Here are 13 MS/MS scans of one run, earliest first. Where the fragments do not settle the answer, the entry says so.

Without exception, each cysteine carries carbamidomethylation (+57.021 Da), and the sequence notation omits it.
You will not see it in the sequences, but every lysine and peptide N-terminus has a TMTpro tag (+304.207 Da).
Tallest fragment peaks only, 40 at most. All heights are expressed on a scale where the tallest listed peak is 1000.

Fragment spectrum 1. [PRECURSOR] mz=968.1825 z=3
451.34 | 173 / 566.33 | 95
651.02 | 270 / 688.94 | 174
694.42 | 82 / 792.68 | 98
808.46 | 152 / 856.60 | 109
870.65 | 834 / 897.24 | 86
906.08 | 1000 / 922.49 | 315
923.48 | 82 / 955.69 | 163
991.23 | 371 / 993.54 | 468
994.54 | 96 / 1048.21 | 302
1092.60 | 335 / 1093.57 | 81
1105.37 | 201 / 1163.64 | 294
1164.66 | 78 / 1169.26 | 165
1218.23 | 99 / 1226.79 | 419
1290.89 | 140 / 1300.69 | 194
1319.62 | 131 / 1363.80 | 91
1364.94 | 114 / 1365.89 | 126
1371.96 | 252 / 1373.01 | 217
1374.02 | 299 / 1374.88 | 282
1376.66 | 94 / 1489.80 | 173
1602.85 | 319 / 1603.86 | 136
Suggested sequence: QTIGN(-17.03)SCGTIGLIHAVANNQDK (toss-up)
Observed mass: 2901.526 Da
Peaks accounted for: 451.34 (y1), 566.33 (y2), 651.02 (y9²⁺), 688.94 (b11²⁺), 694.42 (y3), 792.68 (y12²⁺), 808.46 (y4), 870.65 (b14²⁺), 906.08 (b15²⁺), 922.49 (y5), 923.48 (y5+i), 955.69 (b16²⁺), 991.23 (b17²⁺), 993.54 (y6), 994.54 (y6+i), 1048.21 (b18²⁺), 1092.60 (y7), 1093.57 (y7+i), 1163.64 (y8), 1164.66 (y8+i), 1169.26 (b20²⁺), 1226.79 (b21²⁺), 1300.69 (y9), 1319.62 (b10), 1376.66 (b11), 1489.80 (b12), 1602.85 (b13), 1603.86 (b13+i)

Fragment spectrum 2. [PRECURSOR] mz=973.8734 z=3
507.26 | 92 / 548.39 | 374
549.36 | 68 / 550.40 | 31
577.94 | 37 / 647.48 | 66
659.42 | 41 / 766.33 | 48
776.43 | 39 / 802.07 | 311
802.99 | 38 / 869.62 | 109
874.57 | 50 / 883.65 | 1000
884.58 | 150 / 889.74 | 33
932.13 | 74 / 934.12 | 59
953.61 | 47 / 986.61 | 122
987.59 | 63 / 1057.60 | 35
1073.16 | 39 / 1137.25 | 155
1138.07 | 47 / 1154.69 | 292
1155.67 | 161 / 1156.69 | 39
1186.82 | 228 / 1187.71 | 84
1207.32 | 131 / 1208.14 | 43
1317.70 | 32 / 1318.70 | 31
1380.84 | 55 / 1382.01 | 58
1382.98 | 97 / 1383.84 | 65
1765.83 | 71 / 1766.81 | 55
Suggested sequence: SN(+0.98)CKPSTFAYPAPLEVPK (near certain)
Formula: C115[13C]21H214N24[15N]6O37S
Observed mass: 2918.598 Da
Peaks accounted for: 507.26 (b2), 548.39 (y2), 549.36 (y2+i), 577.94 (y8²⁺), 647.48 (y3), 659.42 (y9²⁺), 766.33 (b8²⁺), 776.43 (y4), 802.07 (b9²⁺), 874.57 (b10-H2O²⁺), 883.65 (b10²⁺), 889.74 (y5), 932.13 (b11²⁺), 986.61 (y6), 987.59 (y6+i), 1057.60 (y7), 1137.25 (b15²⁺), 1154.69 (y8), 1155.67 (y8+i), 1186.82 (b16²⁺), 1207.32 (y16²⁺), 1317.70 (y9), 1318.70 (y9+i), 1765.83 (b10), 1766.81 (b10+i)

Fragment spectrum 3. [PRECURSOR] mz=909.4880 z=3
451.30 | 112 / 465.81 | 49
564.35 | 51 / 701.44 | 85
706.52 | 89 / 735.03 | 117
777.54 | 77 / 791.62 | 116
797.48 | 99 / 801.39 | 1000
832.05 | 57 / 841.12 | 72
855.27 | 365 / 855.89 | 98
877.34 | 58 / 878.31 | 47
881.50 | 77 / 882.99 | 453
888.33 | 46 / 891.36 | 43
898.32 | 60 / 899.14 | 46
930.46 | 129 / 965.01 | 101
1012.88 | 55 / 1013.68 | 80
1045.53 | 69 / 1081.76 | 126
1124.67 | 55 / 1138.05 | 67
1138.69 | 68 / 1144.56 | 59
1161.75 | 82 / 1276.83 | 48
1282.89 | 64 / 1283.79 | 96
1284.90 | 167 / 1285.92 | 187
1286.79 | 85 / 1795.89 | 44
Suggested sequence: VFFVHEGYQGLVDGGDHIK via the M+1 peak (near certain)
Formula: C114[13C]14H191N27[15N]4O34
Observed mass: 2725.442 Da (M+1 peak)
Peaks accounted for: 451.30 (y1), 465.81 (y6²⁺), 564.35 (y2), 701.44 (y3), 706.52 (b9²⁺), 735.03 (b10²⁺), 791.62 (b11²⁺), 797.48 (b4), 841.12 (b12²⁺), 898.32 (b13²⁺), 930.46 (y6), 965.01 (y15²⁺), 1012.88 (b16²⁺), 1081.76 (b17²⁺), 1138.05 (b18²⁺), 1144.56 (y8), 1161.75 (y18²⁺), 1283.79 (b8), 1795.89 (b13)

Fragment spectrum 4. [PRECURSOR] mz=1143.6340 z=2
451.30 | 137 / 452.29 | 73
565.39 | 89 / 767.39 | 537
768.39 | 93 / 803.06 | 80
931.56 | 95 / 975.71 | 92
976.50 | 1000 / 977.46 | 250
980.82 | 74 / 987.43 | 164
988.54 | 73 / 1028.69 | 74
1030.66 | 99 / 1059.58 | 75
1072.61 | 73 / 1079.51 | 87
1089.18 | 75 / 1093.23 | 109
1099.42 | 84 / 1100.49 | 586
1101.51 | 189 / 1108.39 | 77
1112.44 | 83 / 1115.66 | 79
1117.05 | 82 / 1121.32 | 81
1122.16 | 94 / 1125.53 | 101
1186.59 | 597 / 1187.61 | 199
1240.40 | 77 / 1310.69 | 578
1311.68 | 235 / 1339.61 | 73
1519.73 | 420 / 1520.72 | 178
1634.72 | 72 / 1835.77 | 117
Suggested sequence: FLSN(+0.98)GYIPIPGQQDK (near certain)
Formula: C93[13C]14H166N20[15N]4O30
Observed mass: 2285.253 Da
Peaks accounted for: 451.30 (y1), 565.39 (b2), 767.39 (b4), 768.39 (b4+i), 976.50 (y6), 977.46 (y6+i), 987.43 (b6), 988.54 (b6+i), 1100.49 (b7), 1101.51 (b7+i), 1186.59 (y8), 1187.61 (y8+i), 1310.69 (b9), 1311.68 (b9+i), 1519.73 (y11), 1520.72 (y11+i), 1634.72 (y12), 1835.77 (b14)

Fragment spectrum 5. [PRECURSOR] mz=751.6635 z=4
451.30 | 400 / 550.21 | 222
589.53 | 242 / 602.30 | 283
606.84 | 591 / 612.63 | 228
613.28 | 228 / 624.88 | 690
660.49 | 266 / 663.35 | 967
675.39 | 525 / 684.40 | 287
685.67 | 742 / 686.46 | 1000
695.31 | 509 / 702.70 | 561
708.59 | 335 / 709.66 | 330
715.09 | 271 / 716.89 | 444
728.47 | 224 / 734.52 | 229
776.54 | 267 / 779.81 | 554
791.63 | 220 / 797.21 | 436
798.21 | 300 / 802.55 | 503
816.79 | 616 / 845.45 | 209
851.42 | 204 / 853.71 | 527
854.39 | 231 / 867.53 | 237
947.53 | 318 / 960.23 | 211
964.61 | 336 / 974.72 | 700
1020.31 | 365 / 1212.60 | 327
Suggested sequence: AILFSQPLQITDTQQGCIAPVELR via the M+1 peak (very likely)
Formula: C127[13C]7H221N33[15N]2O40S
Observed mass: 3002.625 Da (M+1 peak)
Peaks accounted for: 602.30 (b3), 613.28 (y5), 684.40 (y6), 686.46 (y12²⁺), 797.21 (y7), 816.79 (b12²⁺), 851.42 (y15²⁺), 964.61 (b6), 1020.31 (y18²⁺)

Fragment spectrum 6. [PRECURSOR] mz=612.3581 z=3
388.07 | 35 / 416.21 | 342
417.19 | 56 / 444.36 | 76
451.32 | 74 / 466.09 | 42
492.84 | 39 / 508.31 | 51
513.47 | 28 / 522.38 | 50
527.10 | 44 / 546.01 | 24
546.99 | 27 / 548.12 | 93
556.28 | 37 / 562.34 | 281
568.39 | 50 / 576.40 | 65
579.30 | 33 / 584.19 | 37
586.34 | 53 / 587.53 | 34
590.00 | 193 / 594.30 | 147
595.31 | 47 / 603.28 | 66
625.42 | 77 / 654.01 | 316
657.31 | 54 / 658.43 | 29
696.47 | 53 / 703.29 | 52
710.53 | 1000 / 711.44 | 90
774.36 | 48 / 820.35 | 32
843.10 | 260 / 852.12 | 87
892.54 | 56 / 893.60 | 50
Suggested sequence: SLVIGLQYAGIPSVN (very likely)
Formula: C78[13C]7H140N18[15N]2O24
Observed mass: 1834.052 Da
Peaks accounted for: 416.21 (y4), 417.19 (y4+i), 576.40 (a3), 590.00 (b8²⁺), 654.01 (b10²⁺), 657.31 (y7), 658.43 (y7+i), 710.53 (b11²⁺), 774.36 (b5), 820.35 (y8), 843.10 (b14-H2O²⁺), 852.12 (b14²⁺)

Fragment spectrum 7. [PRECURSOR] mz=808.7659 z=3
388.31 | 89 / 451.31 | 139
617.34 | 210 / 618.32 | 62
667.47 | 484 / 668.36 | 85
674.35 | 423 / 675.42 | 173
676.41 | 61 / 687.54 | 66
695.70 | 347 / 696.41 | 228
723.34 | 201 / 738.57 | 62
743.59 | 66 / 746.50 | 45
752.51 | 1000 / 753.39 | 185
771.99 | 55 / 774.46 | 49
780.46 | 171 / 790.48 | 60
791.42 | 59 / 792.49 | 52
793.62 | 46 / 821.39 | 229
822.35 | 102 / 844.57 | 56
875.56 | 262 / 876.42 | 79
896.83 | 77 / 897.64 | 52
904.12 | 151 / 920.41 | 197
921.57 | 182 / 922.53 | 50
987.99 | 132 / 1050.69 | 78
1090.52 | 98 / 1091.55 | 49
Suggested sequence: ENLMNAENLGIVFGPTLMR via the M+1 peak (very likely)
Formula: C100[13C]7H176N26[15N]2O31S2
Observed mass: 2423.276 Da (M+1 peak)
Peaks accounted for: 617.34 (y5), 618.32 (y5+i), 667.47 (b9²⁺), 674.35 (y6), 675.42 (y6+i), 695.70 (b10²⁺), 752.51 (b11²⁺), 774.46 (b4-H2O), 821.39 (y7), 822.35 (y7+i), 875.56 (b13²⁺), 904.12 (b14²⁺), 920.41 (y8), 1050.69 (b17-H2O²⁺), 1090.52 (y10), 1091.55 (y10+i)

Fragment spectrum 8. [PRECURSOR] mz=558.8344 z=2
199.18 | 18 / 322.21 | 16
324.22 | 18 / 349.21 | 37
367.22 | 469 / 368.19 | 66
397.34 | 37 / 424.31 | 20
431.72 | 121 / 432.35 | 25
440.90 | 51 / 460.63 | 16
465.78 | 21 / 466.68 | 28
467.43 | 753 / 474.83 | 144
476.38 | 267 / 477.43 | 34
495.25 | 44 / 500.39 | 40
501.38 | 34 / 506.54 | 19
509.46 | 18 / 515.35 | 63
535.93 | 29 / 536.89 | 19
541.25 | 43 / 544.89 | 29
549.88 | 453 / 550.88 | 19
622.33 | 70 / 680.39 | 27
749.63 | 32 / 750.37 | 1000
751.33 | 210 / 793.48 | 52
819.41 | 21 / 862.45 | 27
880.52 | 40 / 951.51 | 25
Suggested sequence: VLYLSAF (likely)
Observed mass: 1115.654 Da
Peaks accounted for: 324.22 (y3), 549.88 (parent-H2O²⁺), 680.39 (b3), 793.48 (b4), 862.45 (b5-H2O), 880.52 (b5), 951.51 (b6)

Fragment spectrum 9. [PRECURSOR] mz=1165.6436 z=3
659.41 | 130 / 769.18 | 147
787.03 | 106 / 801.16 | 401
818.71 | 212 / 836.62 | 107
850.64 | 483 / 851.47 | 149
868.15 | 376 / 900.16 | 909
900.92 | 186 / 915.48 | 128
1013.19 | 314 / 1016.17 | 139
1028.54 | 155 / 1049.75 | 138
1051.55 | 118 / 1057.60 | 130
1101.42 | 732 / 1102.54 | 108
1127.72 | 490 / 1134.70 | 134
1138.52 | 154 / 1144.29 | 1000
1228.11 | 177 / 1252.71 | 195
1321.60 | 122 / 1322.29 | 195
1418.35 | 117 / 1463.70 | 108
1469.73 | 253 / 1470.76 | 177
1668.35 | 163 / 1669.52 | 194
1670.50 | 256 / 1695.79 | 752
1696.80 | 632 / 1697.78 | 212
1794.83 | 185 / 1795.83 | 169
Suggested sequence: AALVGGTTM(+15.99)IIDHVVPEPGSSLLTSFEK via the M+1 peak (very likely)
Formula: C144[13C]14H259N33[15N]4O48S
Observed mass: 3493.909 Da (M+1 peak)
Peaks accounted for: 659.41 (b4), 801.16 (b13²⁺), 850.64 (b14²⁺), 900.16 (b15²⁺), 915.48 (y5), 1013.19 (b17²⁺), 1016.17 (y16²⁺), 1028.54 (y6), 1418.35 (y24²⁺), 1463.70 (b12), 1469.73 (y11), 1470.76 (y11+i), 1695.79 (y13), 1696.80 (y13+i), 1794.83 (y14), 1795.83 (y14+i)

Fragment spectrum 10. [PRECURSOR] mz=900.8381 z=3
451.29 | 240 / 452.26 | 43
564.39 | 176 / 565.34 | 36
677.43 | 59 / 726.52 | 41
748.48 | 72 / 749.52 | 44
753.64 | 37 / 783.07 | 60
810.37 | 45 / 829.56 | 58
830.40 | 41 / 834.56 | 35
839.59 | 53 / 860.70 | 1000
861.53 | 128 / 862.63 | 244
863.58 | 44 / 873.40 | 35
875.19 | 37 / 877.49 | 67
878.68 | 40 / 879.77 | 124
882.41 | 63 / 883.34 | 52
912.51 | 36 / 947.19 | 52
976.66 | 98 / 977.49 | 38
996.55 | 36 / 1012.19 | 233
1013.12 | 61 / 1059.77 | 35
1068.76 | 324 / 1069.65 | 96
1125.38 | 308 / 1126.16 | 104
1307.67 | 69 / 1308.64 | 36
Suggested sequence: TALMLACEIGSSNAVEALIK via the M+1 peak (very likely)
Formula: C105[13C]14H205N25[15N]4O36S2
Observed mass: 2699.492 Da (M+1 peak)
Peaks accounted for: 451.29 (y1), 452.26 (y1+i), 564.39 (y2), 565.34 (y2+i), 677.43 (y3), 726.52 (b11²⁺), 748.48 (y4), 749.52 (y4+i), 753.64 (y12²⁺), 834.56 (b5), 862.63 (b14²⁺), 976.66 (y6 or b16²⁺), 1012.19 (b17²⁺), 1068.76 (b18²⁺), 1125.38 (b19²⁺), 1307.67 (b9), 1308.64 (b9+i)

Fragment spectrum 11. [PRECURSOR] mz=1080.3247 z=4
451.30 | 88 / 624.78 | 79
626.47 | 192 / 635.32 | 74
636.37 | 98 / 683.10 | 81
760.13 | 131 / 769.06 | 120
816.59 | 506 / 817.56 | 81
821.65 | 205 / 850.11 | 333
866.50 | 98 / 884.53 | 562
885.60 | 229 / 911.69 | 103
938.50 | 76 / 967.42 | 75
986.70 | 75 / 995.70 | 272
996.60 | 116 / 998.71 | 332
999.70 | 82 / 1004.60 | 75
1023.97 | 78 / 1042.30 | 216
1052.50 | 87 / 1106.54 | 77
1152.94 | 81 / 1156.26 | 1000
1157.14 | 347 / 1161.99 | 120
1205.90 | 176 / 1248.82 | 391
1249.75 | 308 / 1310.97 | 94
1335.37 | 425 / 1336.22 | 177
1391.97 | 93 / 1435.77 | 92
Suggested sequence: FFVSVPGNVLATLN(+0.98)GSVLDSPAEGPGPAAPASEVEGQK (likely)
Observed mass: 4317.270 Da
Peaks accounted for: 451.30 (y1), 624.78 (y9²⁺), 626.47 (b9²⁺), 636.37 (y3), 683.10 (b10²⁺), 769.06 (b12²⁺), 821.65 (y14²⁺), 850.11 (y15²⁺), 866.50 (b5-H2O), 884.53 (b5), 885.60 (b5+i), 911.69 (b15²⁺), 998.71 (y18²⁺), 1004.60 (b17²⁺), 1042.30 (y19²⁺), 1156.26 (y21²⁺), 1161.99 (b20²⁺), 1205.90 (y22²⁺), 1248.82 (y9), 1249.75 (y9+i), 1310.97 (b23²⁺), 1335.37 (y25²⁺), 1391.97 (y26²⁺), 1435.77 (b11)

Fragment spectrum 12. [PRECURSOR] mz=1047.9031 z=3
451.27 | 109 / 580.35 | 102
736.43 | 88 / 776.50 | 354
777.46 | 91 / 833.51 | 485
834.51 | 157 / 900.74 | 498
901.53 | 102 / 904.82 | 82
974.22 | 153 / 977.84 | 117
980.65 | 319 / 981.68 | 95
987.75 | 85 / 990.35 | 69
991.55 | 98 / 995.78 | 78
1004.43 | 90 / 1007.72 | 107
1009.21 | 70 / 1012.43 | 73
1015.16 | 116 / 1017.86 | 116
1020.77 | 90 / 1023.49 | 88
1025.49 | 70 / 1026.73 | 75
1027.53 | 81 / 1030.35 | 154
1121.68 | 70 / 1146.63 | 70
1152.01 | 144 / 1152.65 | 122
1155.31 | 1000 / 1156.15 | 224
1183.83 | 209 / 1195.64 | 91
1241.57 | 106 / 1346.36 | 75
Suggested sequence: N(+0.98)LSPVVSNELLEQAFSQFGPVEK (toss-up) / NLSPVVSN(+0.98)ELLEQAFSQFGPVEK (long shot)
These differ only in where the modification sits.
Observed mass: 3140.687 Da
Peaks accounted for under the best match: 451.27 (y1), 580.35 (y2), 736.43 (b11²⁺), 776.50 (y4), 777.46 (y4+i), 833.51 (y5), 834.51 (y5+i), 900.74 (b14²⁺), 974.22 (b15²⁺), 980.65 (y6), 981.68 (y6+i), 1017.86 (b16²⁺), 1155.31 (b18²⁺), 1183.83 (b19²⁺), 1195.64 (y8), 1346.36 (b22²⁺)

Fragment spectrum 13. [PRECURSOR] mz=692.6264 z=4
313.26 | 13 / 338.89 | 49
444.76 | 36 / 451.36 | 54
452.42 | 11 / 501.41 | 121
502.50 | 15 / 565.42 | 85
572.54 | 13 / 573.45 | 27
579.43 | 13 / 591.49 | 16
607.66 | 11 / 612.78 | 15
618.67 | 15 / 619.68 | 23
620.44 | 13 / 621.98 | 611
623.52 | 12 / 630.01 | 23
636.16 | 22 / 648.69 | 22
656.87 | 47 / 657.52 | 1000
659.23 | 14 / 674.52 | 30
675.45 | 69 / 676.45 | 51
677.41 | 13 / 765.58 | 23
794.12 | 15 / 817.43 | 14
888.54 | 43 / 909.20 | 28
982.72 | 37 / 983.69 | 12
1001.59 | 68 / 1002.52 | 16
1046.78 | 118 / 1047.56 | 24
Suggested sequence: ELN(+0.98)ELVSAIEEHFFQPQK (long shot) / ELNELVSAIEEHFFQ(+0.98)PQK (long shot)
These differ only in where the modification sits.
Observed mass: 2766.476 Da
Peaks accounted for under the best match: 338.89 (y3²⁺), 451.36 (y1), 452.42 (y1+i), 621.98 (y13³⁺), 909.20 (b13²⁺), 982.72 (b14²⁺), 1046.78 (b15²⁺)

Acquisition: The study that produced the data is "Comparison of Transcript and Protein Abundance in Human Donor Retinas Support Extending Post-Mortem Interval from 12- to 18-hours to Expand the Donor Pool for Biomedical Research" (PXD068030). The specimen is from Homo sapiens. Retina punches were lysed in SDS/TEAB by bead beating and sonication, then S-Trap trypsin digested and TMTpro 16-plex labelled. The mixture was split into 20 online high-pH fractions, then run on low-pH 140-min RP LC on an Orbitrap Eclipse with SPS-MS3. Experimental condition: material: retina (macular punch inferior to fovea); mixed in multiplex: post-mortem interval 12 h and 18 h, 7 donors; fraction: high pH fraction 31% acetonitrile. Protease for the digest: trypsin. The mass spectrometer used was Orbitrap Eclipse, with CID as the fragmentation method. Fragments were measured at unit resolution, so match them within 0.5 m/z.